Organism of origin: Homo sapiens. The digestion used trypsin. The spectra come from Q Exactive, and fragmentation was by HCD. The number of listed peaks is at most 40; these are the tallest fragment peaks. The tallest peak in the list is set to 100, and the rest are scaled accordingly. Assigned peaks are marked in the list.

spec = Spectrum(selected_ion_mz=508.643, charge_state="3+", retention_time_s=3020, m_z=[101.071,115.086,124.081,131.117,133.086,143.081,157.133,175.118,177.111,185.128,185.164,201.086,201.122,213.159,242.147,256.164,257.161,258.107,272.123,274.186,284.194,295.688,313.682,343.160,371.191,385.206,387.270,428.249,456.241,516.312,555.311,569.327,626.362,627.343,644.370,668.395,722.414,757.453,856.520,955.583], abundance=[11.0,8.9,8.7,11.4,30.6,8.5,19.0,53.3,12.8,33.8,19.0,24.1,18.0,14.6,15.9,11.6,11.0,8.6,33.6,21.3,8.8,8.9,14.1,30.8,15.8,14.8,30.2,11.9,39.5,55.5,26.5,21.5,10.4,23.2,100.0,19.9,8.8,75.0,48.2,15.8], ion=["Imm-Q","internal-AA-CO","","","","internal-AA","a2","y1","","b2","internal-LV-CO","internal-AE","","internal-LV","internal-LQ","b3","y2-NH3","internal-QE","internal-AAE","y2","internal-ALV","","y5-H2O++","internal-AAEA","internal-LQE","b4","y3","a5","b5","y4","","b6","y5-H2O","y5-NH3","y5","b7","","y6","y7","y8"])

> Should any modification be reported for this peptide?
No, none.

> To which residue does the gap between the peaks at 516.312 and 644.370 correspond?
Gap of 128.058 observed, consistent with residue mass 128.059 for glutamine (Q).

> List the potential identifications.
- IAAEALVVLQELVR	0.99